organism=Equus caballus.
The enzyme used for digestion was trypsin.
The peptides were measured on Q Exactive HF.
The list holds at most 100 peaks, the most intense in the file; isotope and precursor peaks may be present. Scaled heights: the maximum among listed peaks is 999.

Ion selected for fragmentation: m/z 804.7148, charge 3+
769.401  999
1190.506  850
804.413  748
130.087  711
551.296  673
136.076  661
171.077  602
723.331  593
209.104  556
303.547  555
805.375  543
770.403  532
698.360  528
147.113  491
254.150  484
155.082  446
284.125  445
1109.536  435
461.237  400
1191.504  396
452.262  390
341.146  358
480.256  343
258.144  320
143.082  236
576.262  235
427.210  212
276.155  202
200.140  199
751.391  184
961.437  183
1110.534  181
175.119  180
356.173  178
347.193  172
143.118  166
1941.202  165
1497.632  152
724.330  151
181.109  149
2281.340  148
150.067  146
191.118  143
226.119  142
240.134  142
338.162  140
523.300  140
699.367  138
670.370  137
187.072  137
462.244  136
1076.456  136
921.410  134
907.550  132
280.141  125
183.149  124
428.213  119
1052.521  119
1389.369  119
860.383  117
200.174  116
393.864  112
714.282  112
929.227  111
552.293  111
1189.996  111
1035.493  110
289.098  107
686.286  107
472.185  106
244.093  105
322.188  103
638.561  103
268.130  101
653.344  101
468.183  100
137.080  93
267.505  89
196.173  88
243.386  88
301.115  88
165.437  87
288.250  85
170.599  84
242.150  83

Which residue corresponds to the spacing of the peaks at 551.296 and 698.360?
The peaks are 147.064 apart, matching phenylalanine (F) with residue mass 147.068.

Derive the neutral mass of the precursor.
M = (m/z − 1.00728) × 3 = 2411.123 Da.

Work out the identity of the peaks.
147.113 → y1
276.155 → y2
347.193 → y3
461.237 → y4
576.262 → y5
723.331 → y6
860.383 → y7
961.437 → y8
1076.456 → y9
1190.506 → y11
480.256 → b5
551.296 → b6
698.360 → b7
769.401 → b8
1052.521 → b11
1109.536 → b12
130.087 → y1-NH3
258.144 → y2-H2O
254.150 → b3-H2O
751.391 → b8-H2O
452.262 → a5
523.300 → a6
670.370 → a7
155.082 → internal PG
181.109 → internal AH-CO
187.072 → internal GE
209.104 → internal AH
226.119 → internal APG
244.093 → internal GEG
280.141 → internal AHA
284.125 → internal PGE
301.115 → internal DNA
322.188 → internal LAH
341.146 → internal PGEG
356.173 → internal HAF
427.210 → internal AHAF
428.213 → internal AHAF 13C
462.244 → y4 13C
699.367 → b7 13C
724.330 → y6 13C
770.403 → b8 13C
1110.534 → b12 13C
1191.504 → y11 13C

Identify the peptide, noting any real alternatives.
GTLAHAFAPGEGLGGDTHFDNAEK
Est. probability: 99%

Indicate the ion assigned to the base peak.
Ion b8 is the peak at m/z 769.401: the first 8 residues (GTLAHAFA), charge 1+.

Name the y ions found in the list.
y1, y2, y3, y4, y5, y6, y7, y8, y9 and y11.

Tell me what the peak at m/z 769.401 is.
m/z 769.401 is identified as b8, representing the first 8 residues (GTLAHAFA), charge 1+.

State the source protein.
Matrix metallopeptidase 20 (MMP20, F7BFH0), residues 187 to 210.